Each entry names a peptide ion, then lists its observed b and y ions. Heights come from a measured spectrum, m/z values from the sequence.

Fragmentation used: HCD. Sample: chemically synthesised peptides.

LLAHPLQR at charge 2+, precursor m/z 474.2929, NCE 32
175.119 12 y1
227.175 24 b2
325.690 27 y5^2
361.209 8 y6^2
417.751 8 y7^2
435.271 5 b4
513.314 100 y4
650.373 16 y5
721.410 44 y6

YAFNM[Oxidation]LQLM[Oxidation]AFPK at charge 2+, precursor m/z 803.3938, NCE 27
147.113 9 y1
235.108 38 b2
244.166 100 y2
382.176 6 b3
391.234 27 y3
462.271 19 y4
609.307 25 y5
612.809 18 y10^2
643.254 7 b5
686.344 36 y11^2
722.391 39 y6
850.449 44 y7
963.533 52 y8
1110.569 19 y9
1224.612 29 y10
1362.622 11 b11

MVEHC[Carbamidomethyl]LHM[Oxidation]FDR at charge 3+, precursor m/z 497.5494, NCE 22
175.119 10 y1
231.116 19 b2
360.159 6 b3
361.158 5 y5^2
437.214 9 y3
454.199 27 b7^2
527.717 6 b8^2
566.245 42 y8^2
584.250 11 y4
630.766 100 y9^2
658.765 10 b10^2
680.300 55 y10^2
721.309 7 y5
770.332 11 b6

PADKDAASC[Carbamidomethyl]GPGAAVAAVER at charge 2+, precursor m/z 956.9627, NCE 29
175.119 21 y1
284.124 34 b3
304.162 17 y2
412.219 38 b4
527.246 30 b5
545.304 22 y5
598.283 37 b6
669.320 68 b7
715.410 22 y7
756.352 21 b8
815.404 44 y17^2
872.918 21 y18^2
940.521 44 y10
997.543 54 y11
1157.573 73 y12
1244.605 100 y13
1315.642 46 y14
1368.621 19 b15
1386.679 48 y15
1501.706 35 y16